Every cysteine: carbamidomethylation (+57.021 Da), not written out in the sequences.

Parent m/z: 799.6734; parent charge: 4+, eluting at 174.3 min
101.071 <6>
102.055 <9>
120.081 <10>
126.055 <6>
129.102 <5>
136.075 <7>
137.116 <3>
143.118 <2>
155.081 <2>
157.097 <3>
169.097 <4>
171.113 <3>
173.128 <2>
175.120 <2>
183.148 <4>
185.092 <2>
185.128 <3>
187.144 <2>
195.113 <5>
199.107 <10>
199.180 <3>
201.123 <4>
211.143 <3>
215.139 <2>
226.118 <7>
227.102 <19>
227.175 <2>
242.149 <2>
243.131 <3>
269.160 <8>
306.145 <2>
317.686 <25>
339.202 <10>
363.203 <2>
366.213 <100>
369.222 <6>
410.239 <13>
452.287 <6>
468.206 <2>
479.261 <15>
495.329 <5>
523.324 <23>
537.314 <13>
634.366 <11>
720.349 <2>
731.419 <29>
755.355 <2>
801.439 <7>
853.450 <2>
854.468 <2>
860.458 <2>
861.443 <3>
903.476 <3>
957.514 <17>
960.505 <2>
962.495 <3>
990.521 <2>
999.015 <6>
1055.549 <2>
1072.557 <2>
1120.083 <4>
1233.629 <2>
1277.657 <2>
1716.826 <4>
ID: IPQLAPPASDSTVTKLDFDLEPEPPPAPPR (very strong, 99%)
PTMs: none | Formula: C145H227N35O46 | Calculated monoisotopic mass: 3194.6499 Da | Mass error: +4.5 ppm | Bond coverage: 14 of 29 | Protein: Serine/threonine-protein kinase N2 (PKN2, Q16513) | Position in protein: 551-580 | Order not shown by the fragments: I1-P2, P6-D10, S11-D19, P26-A27
Annotation: {"101.07": "immonium Q", "102.06": "immonium E", "120.08": "immonium F", "169.10": "internal-AP", "173.13": "internal-TV-CO", "175.12": "y1", "183.15": "a2", "185.13": "internal-LA", "195.11": "internal-PP", "199.11": "internal-EP-CO", "201.12": "internal-TV", "211.14": "b2", "215.14": "internal-LE-CO", "226.12": "internal-PQ", "227.10": "internal-EP", "242.15": "internal-QL", "243.13": "internal-LE", "269.16": "y5++", "317.69": "y6++", "339.20": "b3", "363.20": "internal-PPPA", "366.21": "y7++", "369.22": "y3", "410.24": "internal-PQLA", "452.29": "b4", "468.21": "internal-PPASD", "479.26": "y9++", "495.33": "a5", "523.32": "b5", "537.31": "y5", "634.37": "y6", "731.42": "y7", "860.46": "y8", "957.51": "y9", "990.52": "b10", "999.02": "b19++", "1055.55": "b20++", "1120.08": "b21++"}

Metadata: The sample was taken from Homo sapiens. Conditions of this sample: material: prostate tissue (FFPE radical prostatectomy); extract: whole cell protein extract, SAX fractionated; method: Super-SILAC spike-in reference, Q Exactive. Protease: trypsin. The method of fragmentation was HCD.